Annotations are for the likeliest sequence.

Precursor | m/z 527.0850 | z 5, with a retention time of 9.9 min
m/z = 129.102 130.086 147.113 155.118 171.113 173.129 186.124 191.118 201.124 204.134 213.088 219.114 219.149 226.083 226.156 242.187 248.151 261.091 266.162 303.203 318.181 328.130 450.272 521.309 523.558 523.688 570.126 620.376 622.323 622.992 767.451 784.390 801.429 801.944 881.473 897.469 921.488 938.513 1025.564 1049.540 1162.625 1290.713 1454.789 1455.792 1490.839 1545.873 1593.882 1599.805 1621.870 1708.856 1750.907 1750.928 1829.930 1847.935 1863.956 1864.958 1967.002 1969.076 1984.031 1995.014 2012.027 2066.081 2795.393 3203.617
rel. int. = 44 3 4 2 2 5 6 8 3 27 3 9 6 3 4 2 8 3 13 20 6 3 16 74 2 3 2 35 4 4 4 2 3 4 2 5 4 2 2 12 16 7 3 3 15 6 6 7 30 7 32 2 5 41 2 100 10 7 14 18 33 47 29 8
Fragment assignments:
147.113  y1+ +K
204.134  y2+ +G
303.203  y3+ +V
450.272  y4+ +F
521.309  y5+ +A
620.376  y6+ +V
767.451  y7+ +F
266.162  b2+ +HK
921.488  b8+
1049.540  b9+ +Q
1162.625  b10+ +L
1290.713  b11+ +K
1490.839  b13+ +TV
1621.870  b14+ +M
1750.907  b15+ +E
1864.958  b16+ +N
622.323  b16+++
2012.027  b17+ +F
129.102  y1-H2O+
130.086  y1-NH3+
186.124  y2-H2O+
248.151  b2-H2O+
1847.935  b16-NH3+
1995.014  b17-NH3+
1593.882  a14+
1984.031  a17+
523.688  parent-NH3^5
171.113  internal VA
173.129  internal TV-CO
191.118  internal AF-CO
201.124  internal TV
219.114  internal AF
226.156  internal KP
242.187  internal LK
261.091  internal ME
318.181  internal FVA
Candidate peptides:
1. HKPKATEEQLKTVMENFVAFVGK | 0.99
Modifications: none
Monoisotopic mass: 2630.3890 Da
Explained intensity: 78%
Backbone bonds with an ion: 15 of 22
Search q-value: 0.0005
Neutral mass: 2630.389 Da
Residues whose order the peaks leave open: H1-K2, P3-E8, T12-V13

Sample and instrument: Proteolytic enzyme: trypsin. Measurements were performed with Q Exactive as the instrument.